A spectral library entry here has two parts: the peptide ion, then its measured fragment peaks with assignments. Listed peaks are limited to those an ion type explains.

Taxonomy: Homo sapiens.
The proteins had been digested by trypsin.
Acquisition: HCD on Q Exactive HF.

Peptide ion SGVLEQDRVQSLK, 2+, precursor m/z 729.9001
101.071	30 immonium Q
102.055	15 immonium E
129.103	100 y1-H2O
130.087	43 y1-NH3
147.113	91 y1
173.129	21 int. SL-CO
201.124	26 int. SL
243.135	11 int. LE
244.130	68 b3
260.198	28 y2
347.230	28 y3
357.215	11 b4
371.195	12 int. LEQ
591.300	11 b11-H2O^2+
600.311	14 b11^2+
608.341	40 y10^2+
614.320	12 b6
686.383	17 y12^2+
720.895	30 parent-H2O^2+
721.387	37 parent-NH3^2+
845.483	22 y7
885.447	15 b8
973.544	43 y8
984.519	24 b9
1084.574	18 y9-H2O
1085.563	17 y9-NH3
1102.592	56 y9
1112.570	36 b10
1199.608	29 b11
1215.673	32 y10
1284.699	20 a12
1312.693	32 b12
Certainty: very strong, 99%

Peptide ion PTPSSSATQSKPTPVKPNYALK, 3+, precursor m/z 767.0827
171.113	52 a2
181.097	5 b2-H2O
185.092	8 int. PS
199.108	35 b2
216.135	8 int. SK
260.197	6 y2
331.235	3 y3
430.194	4 int. PSSSA
515.313	8 y9^2+
531.246	4 int. PSSSAT
614.359	8 y11^2+
701.048	62 y20^3+
701.381	89 y20^3+ isotope
705.393	27 y6
721.922	3 y13^2+
722.426	4 y13^2+ isotope
833.493	8 y7
836.477	10 y15^2+
857.406	4 b9
871.991	7 y16^2+
872.494	8 y16^2+ isotope
915.512	12 y17^2+
959.025	22 y18^2+
993.540	5 y19-H2O^2+
1002.543	27 y19^2+
1029.612	20 y9
1042.065	9 y20-H2O^2+
1051.067	100 y20^2+
1072.519	7 b11
1101.591	7 y21^2+
1102.088	10 y21^2+ isotope
1130.670	4 y10
1209.701	3 y11-H2O
1227.709	47 y11
1442.842	5 y13
Certainty: very strong, 99%

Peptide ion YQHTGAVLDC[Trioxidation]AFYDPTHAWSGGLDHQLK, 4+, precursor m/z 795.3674
229.118	11 int. LD
260.196	11 y2
429.187	10 b3
451.149	9 int. LDC[Trioxidation]A
493.241	30 b9^2+
516.264	11 y14^3+
525.314	26 y4
630.297	9 a6
658.295	41 b6
674.845	19 y12^2+
725.362	8 y13^2+
729.363	14 a7
739.355	17 b7-H2O
740.342	8 b7-NH3
757.365	66 b7
765.384	20 y14-NH3^2+
773.891	100 y14^2+
831.405	53 y15^2+
867.466	22 y8
870.444	15 b8
912.936	61 y16^2+
954.501	36 y9
985.475	11 b9
986.473	36 y17^2+
1021.988	10 y18^2+
1022.485	21 y18^2+ isotope
1140.581	39 y10
1207.508	19 b11
1211.616	32 y11
1348.681	14 y12
Certainty: strong, 90%